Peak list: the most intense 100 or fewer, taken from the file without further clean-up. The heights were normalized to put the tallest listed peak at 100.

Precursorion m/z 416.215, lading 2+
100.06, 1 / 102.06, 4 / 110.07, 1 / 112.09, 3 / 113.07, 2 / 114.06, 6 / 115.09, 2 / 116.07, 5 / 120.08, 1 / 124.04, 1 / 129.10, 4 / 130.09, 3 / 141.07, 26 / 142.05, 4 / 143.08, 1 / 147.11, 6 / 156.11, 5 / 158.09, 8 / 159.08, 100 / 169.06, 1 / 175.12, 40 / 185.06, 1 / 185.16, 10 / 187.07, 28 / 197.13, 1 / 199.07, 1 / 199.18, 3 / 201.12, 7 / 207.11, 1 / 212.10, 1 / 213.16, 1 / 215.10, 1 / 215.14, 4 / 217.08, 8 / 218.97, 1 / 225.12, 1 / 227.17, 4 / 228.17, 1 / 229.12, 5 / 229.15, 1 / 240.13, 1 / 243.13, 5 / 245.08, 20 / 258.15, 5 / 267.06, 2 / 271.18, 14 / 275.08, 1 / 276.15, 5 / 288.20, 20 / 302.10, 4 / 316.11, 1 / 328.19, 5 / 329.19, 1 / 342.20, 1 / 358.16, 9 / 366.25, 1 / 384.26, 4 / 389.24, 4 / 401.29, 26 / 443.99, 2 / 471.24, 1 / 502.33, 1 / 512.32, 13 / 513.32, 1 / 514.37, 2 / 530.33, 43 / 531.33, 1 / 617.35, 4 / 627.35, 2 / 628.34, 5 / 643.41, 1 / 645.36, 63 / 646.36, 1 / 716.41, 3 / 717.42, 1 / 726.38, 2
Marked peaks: 102.06 imm. E; 112.09 imm. R-NH3; 158.09 y1-NH3; 159.08 a2; 169.06 b2-H2O; 175.12 y1; 187.07 b2; 199.18 int LL-CO; 215.14 int EL-CO; 217.08 int DE-CO; 225.12 int EL-H2O; 227.17 int LL; 243.13 int EL; 245.08 int DE; 271.18 y2-NH3; 288.20 y2; 302.10 b3; 316.11 int ADE; 358.16 int DEL; 384.26 y3-NH3; 401.29 y3; 471.24 int DELL; 512.32 y4-H2O; 513.32 y4-H2O M+1; 530.33 y4; 531.33 y4 M+1; 627.35 y5-H2O; 628.34 y5-NH3; 645.36 y5; 646.36 y5 M+1
Sequence: DADELLR
How sure: secure
Not ruled out: none found
Formula: C34H58N10O14; Matched intensity: 76%; Backbone bonds with an ion: 5 of 6; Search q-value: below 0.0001
Further peaks fit a co-eluting peptide: IVDIIEK (2+, m/z 415.26): 147.11 y1; 213.16 b2; 276.15 y2; 328.19 b3; 389.24 y3; 502.33 y4; 617.35 y5

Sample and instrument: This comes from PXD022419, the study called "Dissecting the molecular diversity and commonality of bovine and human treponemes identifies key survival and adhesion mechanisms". Conditions of this sample: material: cell pellet. Digestion was done with trypsin. Mass spectrometer used: Q Exactive.